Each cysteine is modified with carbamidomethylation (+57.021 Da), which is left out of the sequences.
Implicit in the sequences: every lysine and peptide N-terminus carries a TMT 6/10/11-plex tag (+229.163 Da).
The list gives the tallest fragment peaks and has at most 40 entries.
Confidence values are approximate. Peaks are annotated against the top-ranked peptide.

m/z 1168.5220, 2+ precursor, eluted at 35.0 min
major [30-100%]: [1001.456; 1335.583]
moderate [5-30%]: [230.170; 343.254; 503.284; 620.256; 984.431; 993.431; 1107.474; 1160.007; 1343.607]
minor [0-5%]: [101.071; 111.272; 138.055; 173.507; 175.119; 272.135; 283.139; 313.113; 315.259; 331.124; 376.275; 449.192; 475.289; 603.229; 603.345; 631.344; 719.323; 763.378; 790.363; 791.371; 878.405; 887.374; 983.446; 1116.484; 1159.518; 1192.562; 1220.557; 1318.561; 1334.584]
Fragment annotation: 175.119 [y1 +R]; 449.192 [y3 +CN]; 620.256 [y5 +GN]; 719.323 [y6 +V]; 790.363 [y7 +A]; 1001.456 [y9 +PN]; 1116.484 [y10 +D]; 1343.607 [y12 +NI]; 343.254 [b1 +L]; 503.284 [b2 +C]; 631.344 [b3 +Q]; 791.371 [b4 +C]; 878.405 [b5 +S]; 993.431 [b6 +D]; 1107.474 [b7 +N]; 1220.557 [b8 +I]; 1335.583 [b9 +D]; 272.135 [y2-NH3]; 603.229 [y5-NH3]; 887.374 [y8-NH3]; 984.431 [y9-NH3]; 1318.561 [b9-NH3]; 315.259 [a1]; 475.289 [a2]; 603.345 [a3]; 763.378 [a4]; 1192.562 [a8]; 1159.518 [precursor-H2O^2]; 1160.007 [precursor-NH3^2]; 283.139 [int. PNA]; 101.071 [imm Q]; 230.170 [intact tag]
Peptide matches:
#1 LCQCSDNIDPNAVGNCNR - 99%
Modifications: only the fixed ones; Elemental formula: C88[13C]4H151N30[15N]O34S3; Calculated monoisotopic mass: 2335.0306 Da; Matched intensity: 95%; Cleavages seen: 14 of 17; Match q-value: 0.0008; Source protein: Laminin subunit gamma-1 (LAMC1, P11047); Location: 827-844; Protein's organism: Homo sapiens; Order taken from the database: P10-N11, G14-N15, C16-N17

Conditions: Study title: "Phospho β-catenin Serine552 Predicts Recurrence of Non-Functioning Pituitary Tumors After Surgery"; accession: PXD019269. organism=Homo sapiens. Experimental condition: material: pituitary tumour tissue; clinical group: non-functioning pituitary tumour; extract: TiO2 phosphopeptide enrichment; tmt channels: non-invasive/non-recurrent (126), invasive (127, 129), recurrent (130); fraction: bRPLC fraction 2. The digesting enzyme was trypsin. MS2 spectra: HCD, acquired on LTQ Orbitrap.